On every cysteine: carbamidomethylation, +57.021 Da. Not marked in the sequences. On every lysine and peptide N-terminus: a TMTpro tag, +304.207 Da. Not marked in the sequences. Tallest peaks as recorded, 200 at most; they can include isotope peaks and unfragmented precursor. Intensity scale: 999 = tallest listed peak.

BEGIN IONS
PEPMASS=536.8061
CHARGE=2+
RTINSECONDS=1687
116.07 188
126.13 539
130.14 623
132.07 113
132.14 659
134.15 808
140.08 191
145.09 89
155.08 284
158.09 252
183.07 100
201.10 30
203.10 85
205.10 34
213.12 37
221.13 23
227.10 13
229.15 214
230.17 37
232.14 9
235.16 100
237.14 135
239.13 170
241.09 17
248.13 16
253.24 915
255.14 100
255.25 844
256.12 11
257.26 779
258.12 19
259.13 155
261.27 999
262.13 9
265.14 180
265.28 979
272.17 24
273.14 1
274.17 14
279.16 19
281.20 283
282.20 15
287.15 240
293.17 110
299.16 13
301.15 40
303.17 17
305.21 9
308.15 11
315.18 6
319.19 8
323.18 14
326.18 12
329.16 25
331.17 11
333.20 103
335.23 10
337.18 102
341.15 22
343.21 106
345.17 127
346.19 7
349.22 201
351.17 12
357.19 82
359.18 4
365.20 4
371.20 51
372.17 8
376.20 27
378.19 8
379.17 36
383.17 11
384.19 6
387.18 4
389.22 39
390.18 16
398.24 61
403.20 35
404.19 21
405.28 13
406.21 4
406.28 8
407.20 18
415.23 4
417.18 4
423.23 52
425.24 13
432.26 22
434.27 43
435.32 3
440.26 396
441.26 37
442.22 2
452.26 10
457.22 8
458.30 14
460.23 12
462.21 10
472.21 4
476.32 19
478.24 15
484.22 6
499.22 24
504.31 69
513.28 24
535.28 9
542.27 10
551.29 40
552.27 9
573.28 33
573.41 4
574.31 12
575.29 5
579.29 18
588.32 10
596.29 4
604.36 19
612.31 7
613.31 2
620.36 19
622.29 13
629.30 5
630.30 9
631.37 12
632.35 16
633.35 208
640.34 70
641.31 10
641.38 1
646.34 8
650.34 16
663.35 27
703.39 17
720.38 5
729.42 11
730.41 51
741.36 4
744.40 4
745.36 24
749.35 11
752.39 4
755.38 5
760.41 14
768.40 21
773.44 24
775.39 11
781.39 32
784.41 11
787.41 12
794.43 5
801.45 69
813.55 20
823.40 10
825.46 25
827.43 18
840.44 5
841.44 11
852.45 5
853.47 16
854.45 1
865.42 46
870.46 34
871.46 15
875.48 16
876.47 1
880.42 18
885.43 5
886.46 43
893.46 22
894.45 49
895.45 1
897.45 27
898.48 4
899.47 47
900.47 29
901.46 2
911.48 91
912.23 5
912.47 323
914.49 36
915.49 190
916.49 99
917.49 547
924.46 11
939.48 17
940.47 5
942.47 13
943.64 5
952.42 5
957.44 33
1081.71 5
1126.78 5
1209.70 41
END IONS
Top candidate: QAEPAPR [90%]
Formula: C40[13C]7H78N12[15N]2O14
Monoisotopic mass: 1071.5997 Da
Matched intensity: 27%
Measured neutral mass: 1071.598 Da
Ion assignments:
126.13	reporter
130.14	reporter
132.14	reporter
134.15	reporter
158.09	y1-NH3
255.14	y2-NH3
272.17	y2
305.21	cleaved tag
326.18	y3-NH3
343.21	y3
405.28	a1
423.23	y4-NH3
440.26	y4
441.26	y4 iso1
476.32	a2
504.31	b2
551.29	y5-H2O
552.27	y5-NH3
633.35	b3
640.34	y6
730.41	b4
773.44	a5
784.41	b5-NH3
801.45	b5
898.48	b6

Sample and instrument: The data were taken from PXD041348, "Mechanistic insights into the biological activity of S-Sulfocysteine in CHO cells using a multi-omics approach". The biological source of the sample is Cricetulus griseus. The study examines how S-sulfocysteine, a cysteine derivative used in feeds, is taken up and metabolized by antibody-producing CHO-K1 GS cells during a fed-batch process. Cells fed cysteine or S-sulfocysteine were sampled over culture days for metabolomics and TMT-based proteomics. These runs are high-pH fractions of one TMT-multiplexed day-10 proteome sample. Recorded for this sample: run type: fraction series; strain: CHO-K1 GS; material: cells; extract: tryptic peptides, high pH reversed-phase fraction; fraction: fraction 1. Proteins were proteolysed with trypsin. What were the spectra measured on? timsTOF Pro.